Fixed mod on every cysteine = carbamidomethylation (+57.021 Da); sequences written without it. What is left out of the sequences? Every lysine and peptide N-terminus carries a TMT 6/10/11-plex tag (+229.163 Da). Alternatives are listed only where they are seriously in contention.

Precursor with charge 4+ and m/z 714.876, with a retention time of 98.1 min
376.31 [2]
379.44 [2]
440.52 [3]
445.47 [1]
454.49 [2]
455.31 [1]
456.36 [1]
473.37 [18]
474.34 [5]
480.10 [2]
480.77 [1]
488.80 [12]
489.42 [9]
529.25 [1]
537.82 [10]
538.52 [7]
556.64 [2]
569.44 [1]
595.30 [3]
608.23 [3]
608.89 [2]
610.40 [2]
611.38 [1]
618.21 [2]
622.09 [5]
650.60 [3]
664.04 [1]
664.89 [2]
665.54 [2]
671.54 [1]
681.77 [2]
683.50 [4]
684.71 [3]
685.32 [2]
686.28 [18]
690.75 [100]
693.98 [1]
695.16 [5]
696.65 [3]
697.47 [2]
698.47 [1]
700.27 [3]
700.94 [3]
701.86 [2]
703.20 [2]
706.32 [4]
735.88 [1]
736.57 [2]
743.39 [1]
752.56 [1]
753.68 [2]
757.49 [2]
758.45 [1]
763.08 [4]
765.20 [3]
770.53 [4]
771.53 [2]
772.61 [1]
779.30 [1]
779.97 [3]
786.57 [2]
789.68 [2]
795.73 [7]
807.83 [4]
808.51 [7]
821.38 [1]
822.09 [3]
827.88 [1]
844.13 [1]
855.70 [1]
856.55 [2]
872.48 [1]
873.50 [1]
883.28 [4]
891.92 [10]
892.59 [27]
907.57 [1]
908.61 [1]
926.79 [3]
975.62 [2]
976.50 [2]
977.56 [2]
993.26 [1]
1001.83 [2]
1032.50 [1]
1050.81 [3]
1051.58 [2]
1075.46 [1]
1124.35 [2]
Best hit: IILNSHS(ph)PAGSAAISQQDFHPK 0.98
Chemical formula: C118[13C]8H201N32[15N]2O39P
Calculated mass: 2855.4737 Da
Cleavages seen: 6 of 21
Species: Homo sapiens
Neutral mass: 2855.475 Da
Order not fixed by the main ion series: I1-N4, H6-S7, P8-D18, F19-H20
Labelled peaks: y(1) = 376.31 | y(2) = 473.37 | y(2) 13C = 474.34 | b(7)-H3PO4 2+ = 488.80 | b(4) = 683.50 | p-H3PO4 4+ = 690.75 | y(4) = 757.49 | y(4) 13C = 758.45 | b(5) = 770.53 | b(5) 13C = 771.53 | y(15) 2+ = 891.92 | b(7)-H3PO4 = 976.50 | b(7)-H3PO4 13C = 977.56 | b(18)-H3PO4 2+ = 1001.83

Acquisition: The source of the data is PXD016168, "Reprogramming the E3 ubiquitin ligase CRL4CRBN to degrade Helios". Sample organism: Homo sapiens. Recorded for this sample: run type: fraction series; strain: Jurkat; material: cells; health: T-cell acute lymphoblastic leukemia cell line; time: 4 hours; tmt channels: vehicle (DMSO) x3, ALV1 1 µM, ALV2 1 µM; fraction: 3. enzyme=trypsin. The instrument was Orbitrap Fusion Lumos, and the fragmentation method was CID. Low-resolution MS/MS; allow 0.5 m/z on fragment masses.